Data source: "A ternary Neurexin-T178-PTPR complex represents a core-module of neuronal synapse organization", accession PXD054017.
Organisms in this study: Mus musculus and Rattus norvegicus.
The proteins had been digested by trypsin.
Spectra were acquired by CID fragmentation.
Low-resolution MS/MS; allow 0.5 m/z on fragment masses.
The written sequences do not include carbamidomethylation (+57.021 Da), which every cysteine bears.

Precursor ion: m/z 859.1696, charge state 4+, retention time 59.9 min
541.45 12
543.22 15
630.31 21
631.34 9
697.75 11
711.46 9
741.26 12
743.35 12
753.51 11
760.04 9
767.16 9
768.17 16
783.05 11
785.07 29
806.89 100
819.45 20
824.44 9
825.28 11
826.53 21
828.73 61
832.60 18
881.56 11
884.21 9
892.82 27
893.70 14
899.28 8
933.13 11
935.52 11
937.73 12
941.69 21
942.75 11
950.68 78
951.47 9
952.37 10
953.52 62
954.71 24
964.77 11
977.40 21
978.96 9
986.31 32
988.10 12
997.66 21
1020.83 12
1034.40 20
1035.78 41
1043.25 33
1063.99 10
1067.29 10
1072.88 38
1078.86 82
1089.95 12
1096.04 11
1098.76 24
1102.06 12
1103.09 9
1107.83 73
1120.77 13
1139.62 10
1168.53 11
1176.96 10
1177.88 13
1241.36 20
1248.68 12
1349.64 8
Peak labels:
543.22: y5
630.31: y6
743.35: y7
953.52: y9
541.45: y10(2+)
828.73: y16(2+)
950.68: y18(2+)
986.31: y19(2+)
1043.25: y20(2+)
1098.76: y21(2+)
1035.78: y29(3+)
1078.86: y30(3+)
1107.83: y31(3+)
1349.64: b12
1063.99: b20(2+)
1120.77: b21(2+)
1176.96: b22(2+)
1241.36: b23(2+)
935.52: y9-H2O or b26(3+)
631.34: y6 isotope
954.71: y9 isotope
Peptide: ISENYSDKSDVE(-h2o)NADESSSSILKPLISPAAER
Confidence: 30%
Other candidates: ISENYSDKSD(-h2o)VENADESSSSILKPLISPAAER (10%); ISENYSDKS(-h2o)DVENADESSSSILKPLISPAAER (10%); ISENYSD(-h2o)KSDVENADESSSSILKPLISPAAER (10%); other (40%)
Measured neutral mass: 3432.649 Da